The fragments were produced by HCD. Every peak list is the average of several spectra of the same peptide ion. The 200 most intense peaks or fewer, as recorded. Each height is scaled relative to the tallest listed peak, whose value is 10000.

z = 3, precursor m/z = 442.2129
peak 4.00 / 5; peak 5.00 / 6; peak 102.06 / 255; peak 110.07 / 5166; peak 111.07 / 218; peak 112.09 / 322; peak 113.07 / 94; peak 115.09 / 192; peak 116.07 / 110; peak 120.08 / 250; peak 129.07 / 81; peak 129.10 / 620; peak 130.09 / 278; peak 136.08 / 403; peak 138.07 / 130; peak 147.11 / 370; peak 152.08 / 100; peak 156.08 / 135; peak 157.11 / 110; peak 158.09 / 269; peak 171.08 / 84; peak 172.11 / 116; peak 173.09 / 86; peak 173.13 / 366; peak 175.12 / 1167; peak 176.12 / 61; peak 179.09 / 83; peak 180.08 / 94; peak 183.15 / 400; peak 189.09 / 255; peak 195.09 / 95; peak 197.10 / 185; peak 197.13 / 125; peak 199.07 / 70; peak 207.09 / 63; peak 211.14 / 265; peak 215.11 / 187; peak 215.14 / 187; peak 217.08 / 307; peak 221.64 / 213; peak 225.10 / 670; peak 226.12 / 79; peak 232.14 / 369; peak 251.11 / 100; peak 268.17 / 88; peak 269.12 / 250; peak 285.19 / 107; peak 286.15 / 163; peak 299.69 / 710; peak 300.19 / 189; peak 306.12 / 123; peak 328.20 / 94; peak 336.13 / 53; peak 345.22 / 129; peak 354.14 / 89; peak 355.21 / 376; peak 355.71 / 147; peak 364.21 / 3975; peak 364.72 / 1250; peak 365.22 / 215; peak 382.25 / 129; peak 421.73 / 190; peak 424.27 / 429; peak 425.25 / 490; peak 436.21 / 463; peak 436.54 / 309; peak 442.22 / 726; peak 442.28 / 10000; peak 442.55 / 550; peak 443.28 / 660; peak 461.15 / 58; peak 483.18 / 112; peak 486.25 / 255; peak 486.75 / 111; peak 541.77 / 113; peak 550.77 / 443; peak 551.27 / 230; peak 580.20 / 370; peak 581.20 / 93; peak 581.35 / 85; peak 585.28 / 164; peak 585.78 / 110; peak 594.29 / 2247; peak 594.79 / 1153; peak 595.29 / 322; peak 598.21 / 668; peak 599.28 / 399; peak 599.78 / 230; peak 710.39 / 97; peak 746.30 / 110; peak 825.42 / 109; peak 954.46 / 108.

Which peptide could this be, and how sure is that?
HSEEDERPIGR
Assignment confidence: 99%

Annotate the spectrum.
102.06 → imm E
110.07 → imm H
111.07 → imm H iso1
112.09 → imm R-NH3
157.11 → y1-H2O
158.09 → y1-NH3
175.12 → y1
176.12 → y1 iso1
183.15 → internal PI-CO
189.09 → internal SE-CO
197.10 → a2
199.07 → internal SE-H2O
207.09 → b2-H2O
211.14 → internal PI
215.11 → y2-NH3
217.08 → internal SE
221.64 → y4^2
225.10 → b2
232.14 → y2
268.17 → internal PIG
286.15 → internal ER
299.69 → y5^2
300.19 → y5^2 iso1
328.20 → y3-NH3
336.13 → b3-H2O
345.22 → y3
354.14 → b3
355.21 → y6-H2O^2
355.71 → y6-H2O^2 iso1
364.21 → y6^2
364.72 → y6^2 iso1
365.22 → y6^2 iso2
421.73 → y7^2
424.27 → y4-H2O
425.25 → y4-NH3
436.21 → prec-H2O^3
436.54 → prec-H2O^3 iso1
442.22 → prec^3
442.55 → prec^3 iso1
461.15 → internal SEED
483.18 → b4
486.25 → y8^2
486.75 → y8^2 iso1
541.77 → y9-H2O^2
550.77 → y9^2
551.27 → y9^2 iso1
580.20 → b5-H2O
581.20 → b5-H2O iso1
581.35 → y5-NH3
585.28 → y10-H2O^2
585.78 → y10-H2O^2 iso1
594.29 → y10^2
594.79 → y10^2 iso1
595.29 → y10^2 iso2
598.21 → b5
710.39 → y6-NH3
825.42 → y7-NH3
954.46 → y8-NH3

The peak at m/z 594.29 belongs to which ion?
m/z: 594.29 | Ion: y10^2 | Description: the last 10 residues (SEEDERPIGR), charge 2+

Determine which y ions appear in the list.
y1, y2, y3, y4, y5, y6, y7, y8, y9 and y10.